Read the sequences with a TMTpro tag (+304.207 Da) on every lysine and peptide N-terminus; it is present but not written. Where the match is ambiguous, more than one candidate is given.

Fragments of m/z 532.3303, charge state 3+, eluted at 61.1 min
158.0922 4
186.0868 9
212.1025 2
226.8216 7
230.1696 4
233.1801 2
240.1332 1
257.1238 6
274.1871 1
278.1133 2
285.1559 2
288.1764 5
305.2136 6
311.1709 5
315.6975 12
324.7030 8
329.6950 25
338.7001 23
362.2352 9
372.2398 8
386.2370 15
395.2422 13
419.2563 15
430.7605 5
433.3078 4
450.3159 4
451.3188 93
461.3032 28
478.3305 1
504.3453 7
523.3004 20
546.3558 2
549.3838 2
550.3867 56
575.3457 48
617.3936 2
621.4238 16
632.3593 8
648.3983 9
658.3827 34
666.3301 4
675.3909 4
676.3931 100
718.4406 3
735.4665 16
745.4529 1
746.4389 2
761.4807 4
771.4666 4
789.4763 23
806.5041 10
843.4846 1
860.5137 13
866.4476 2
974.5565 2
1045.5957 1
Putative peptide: GVNTLANAVK
ID confidence: 99%
Not ruled out: none found
PTMs: only the fixed ones | Elemental formula: C58[13C]14H125N15[15N]4O20 | Theoretical neutral mass: 1593.9699 Da | Mass error: -0.5 ppm | Matched intensity: 72% | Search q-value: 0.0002 | Protein's organism: Bdellovibrio bacteriovorus | Residues the ladder does not order: none
Peak annotations: 158.0922 int. AN-28, 186.0868 int. AN, 257.1238 int. ANA, 285.1559 int. NAV, 305.2136 whole tag, 362.2352 b1, 395.2422 y5-17^2, 433.3078 a2, 451.3188 y1, 461.3032 b2, 550.3867 y2, 575.3457 b3, 621.4238 y3, 648.3983 a4, 658.3827 b4-18, 676.3931 b4, 718.4406 y4-17, 735.4665 y4, 761.4807 a5, 771.4666 b5-18, 789.4763 b5, 806.5041 y5, 843.4846 b6-17, 860.5137 b6, 974.5565 b7, 1045.5957 b8

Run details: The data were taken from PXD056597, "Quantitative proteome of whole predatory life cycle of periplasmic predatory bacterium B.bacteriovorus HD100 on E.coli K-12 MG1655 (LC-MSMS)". The sample was sourced from Bdellovibrio bacteriovorus HD100. Conditions of this sample: strain: HD100 and K-12 MG1655; material: cell pellet; genotype: wild type; medium: Ca/HEPES buffer. Proteins were cut into peptides with trypsin. Mass spectrometer: Orbitrap Fusion Lumos.